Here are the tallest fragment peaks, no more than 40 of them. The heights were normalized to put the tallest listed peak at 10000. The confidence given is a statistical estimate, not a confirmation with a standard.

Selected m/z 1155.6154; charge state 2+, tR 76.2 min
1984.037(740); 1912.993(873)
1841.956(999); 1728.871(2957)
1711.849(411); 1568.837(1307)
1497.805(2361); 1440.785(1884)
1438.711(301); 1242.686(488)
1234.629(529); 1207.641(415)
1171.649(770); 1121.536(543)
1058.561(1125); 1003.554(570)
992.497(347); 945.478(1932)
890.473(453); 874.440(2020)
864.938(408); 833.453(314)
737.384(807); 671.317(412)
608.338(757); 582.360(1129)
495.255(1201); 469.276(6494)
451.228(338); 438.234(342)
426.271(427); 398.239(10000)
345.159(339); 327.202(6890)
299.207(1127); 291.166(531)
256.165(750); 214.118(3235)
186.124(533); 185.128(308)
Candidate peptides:
- [Carbamyl]-GLIAAIC[Carbamidomethyl]AGPTALLAHEIGFGSK, firm, 99%
PTMs: carbamylation on the N-terminus and carbamidomethylation on C7 | Monoisotopic mass: 2309.2202 Da | Error: -1.7 ppm | Intensity explained: 92% | Bonds covered: 18 of 22 | Source protein: Parkinson disease protein 7 (PARK7, Q99497) | Location: 100-122 | Protein's organism: Homo sapiens
Explained peaks: internal IA = 185.128, a2 = 186.124, b2 = 214.118, internal IAA = 256.165, y3 = 291.166, a3 = 299.207, b3 = 327.202, internal AIC[Carbamidomethyl] = 345.159, b4 = 398.239, y4 = 438.234, internal LAHE = 451.228, b5 = 469.276, y5 = 495.255, b6 = 582.360, y6 = 608.338, y7 = 737.384, y17^2+ = 864.938, y8 = 874.440, y9 = 945.478, y10 = 1058.561, y11 = 1171.649, y12 = 1242.686, y14 = 1440.785, y15 = 1497.805, y16 = 1568.837, y17-NH3 = 1711.849, y17 = 1728.871, y18 = 1841.956, y19 = 1912.993, y20 = 1984.037

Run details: Sampled organism(s): Homo sapiens. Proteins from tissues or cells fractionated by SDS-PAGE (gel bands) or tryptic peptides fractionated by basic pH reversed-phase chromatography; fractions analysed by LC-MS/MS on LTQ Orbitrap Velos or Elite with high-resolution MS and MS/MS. The sample: clinical group: histologically normal; time: adult; material: natural killer cells; extract: basic reversed-phase peptide fractionation; method: basic reversed-phase fractionation, LTQ Orbitrap Elite; fraction: 01. The peptides result from digestion with trypsin. The technique used to fragment the peptides was HCD.